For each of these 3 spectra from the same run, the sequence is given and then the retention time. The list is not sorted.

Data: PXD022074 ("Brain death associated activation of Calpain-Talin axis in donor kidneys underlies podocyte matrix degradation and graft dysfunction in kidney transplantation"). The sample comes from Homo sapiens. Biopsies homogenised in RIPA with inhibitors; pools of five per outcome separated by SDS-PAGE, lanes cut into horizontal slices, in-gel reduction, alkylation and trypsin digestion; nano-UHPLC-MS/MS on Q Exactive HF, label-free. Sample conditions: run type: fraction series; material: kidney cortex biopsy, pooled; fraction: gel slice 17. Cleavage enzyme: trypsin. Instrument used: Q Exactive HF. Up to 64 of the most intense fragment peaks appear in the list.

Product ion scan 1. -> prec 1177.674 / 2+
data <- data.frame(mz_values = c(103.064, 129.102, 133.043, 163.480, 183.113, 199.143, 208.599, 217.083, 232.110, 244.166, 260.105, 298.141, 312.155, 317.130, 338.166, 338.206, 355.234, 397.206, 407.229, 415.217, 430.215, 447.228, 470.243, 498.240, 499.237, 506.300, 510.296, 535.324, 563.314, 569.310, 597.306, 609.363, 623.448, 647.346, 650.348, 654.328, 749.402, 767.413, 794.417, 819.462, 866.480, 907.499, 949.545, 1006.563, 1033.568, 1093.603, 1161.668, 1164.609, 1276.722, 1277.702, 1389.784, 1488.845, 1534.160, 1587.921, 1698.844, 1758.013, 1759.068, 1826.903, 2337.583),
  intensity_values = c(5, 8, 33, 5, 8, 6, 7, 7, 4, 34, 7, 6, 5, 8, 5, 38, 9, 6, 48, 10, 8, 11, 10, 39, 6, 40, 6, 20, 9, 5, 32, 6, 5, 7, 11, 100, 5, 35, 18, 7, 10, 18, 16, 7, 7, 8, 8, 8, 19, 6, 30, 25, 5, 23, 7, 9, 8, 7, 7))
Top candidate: (pyro)-QILC(cam)VGLVVLDVISLVDKYPK
How sure: 0.99
Assignments: 244.166 [y2], 407.229 [y3], 535.324 [y4], 650.348 [y5], 949.545 [y8], 1161.668 [y10], 1276.722 [y11], 1389.784 [y12], 1488.845 [y13], 1587.921 [y14], 1758.013 [y16], 338.206 [b3], 498.240 [b4], 597.306 [b5], 654.328 [b6], 767.413 [b7], 866.480 [b8], 129.102 [y1-H2O], 749.402 [b7-H2O], 470.243 [a4], 569.310 [a5], 232.110 [internal-C(cam)V-CO], 260.105 [internal-C(cam)V], 317.130 [internal-C(cam)VG], 430.215 [internal-LC(cam)VG], 133.043 [Imm-C(cam)]
Likely co-fragmented peptide: VVDTLGAGDTFNASVIFSLSQGR, charge 2, m/z 1177.61; its peaks: 199.143 [b2], 415.217 [b4], 447.228 [y4], 647.346 [y6], 794.417 [y7], 907.499 [y8], 1006.563 [y9], 1093.603 [y10], 1698.844 [y16], 1826.903 [y18]
Retention time: 79.4 min

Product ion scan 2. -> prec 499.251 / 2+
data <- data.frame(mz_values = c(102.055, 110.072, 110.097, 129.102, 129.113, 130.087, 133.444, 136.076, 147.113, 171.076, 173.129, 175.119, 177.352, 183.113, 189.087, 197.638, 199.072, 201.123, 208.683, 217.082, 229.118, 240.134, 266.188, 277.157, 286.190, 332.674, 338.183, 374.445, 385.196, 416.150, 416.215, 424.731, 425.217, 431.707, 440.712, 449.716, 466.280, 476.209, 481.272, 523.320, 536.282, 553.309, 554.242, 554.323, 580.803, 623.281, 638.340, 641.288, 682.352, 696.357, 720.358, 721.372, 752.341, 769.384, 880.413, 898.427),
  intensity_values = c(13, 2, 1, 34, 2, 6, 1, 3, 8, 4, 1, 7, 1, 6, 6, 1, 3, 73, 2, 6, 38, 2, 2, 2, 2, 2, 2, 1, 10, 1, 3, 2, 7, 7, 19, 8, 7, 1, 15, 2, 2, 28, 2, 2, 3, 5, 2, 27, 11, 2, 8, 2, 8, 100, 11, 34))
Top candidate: VESESYRK
How sure: 0.99
Assignments: 147.113 [y1], 466.280 [y3], 553.309 [y4], 277.157 [y4 2+], 682.352 [y5], 769.384 [y6], 385.196 [y6 2+], 898.427 [y7], 449.716 [y7 2+], 229.118 [b2], 129.102 [y1-H2O], 130.087 [y1-NH3], 286.190 [y2-NH3], 536.282 [y4-NH3], 332.674 [y5-H2O 2+], 880.413 [y7-H2O], 440.712 [y7-H2O 2+], 201.123 [a2], 189.087 [internal-ES-CO], 199.072 [internal-ES-H2O], 217.082 [internal-ES], 102.055 [Imm-E], 129.113 [Imm-R], 136.076 [Imm-Y]
Retention time: 19.1 min

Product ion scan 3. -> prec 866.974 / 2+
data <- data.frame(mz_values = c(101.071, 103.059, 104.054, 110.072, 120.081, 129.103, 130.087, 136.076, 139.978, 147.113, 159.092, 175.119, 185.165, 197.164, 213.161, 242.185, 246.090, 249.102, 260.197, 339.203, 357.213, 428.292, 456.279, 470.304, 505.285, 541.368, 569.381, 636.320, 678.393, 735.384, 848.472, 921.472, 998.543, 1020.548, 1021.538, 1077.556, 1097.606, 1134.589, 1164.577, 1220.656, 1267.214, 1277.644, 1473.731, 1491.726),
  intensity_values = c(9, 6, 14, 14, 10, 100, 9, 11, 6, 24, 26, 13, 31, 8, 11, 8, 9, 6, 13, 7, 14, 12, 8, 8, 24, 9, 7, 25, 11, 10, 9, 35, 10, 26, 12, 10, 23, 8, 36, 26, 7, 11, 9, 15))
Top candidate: KLDVLSNDLVMNMLK
How sure: 0.99
Assignments: 147.113 [y1], 260.197 [y2], 505.285 [y4], 636.320 [y5], 735.384 [y6], 848.472 [y7], 1077.556 [y9], 1164.577 [y10], 1277.644 [y11], 1491.726 [y13], 242.185 [b2], 357.213 [b3], 456.279 [b4], 998.543 [b9], 1097.606 [b10], 1473.731 [b13], 129.103 [y1-H2O], 130.087 [y1-NH3], 339.203 [b3-H2O], 104.054 [Imm-M]
Retention time: 63.7 min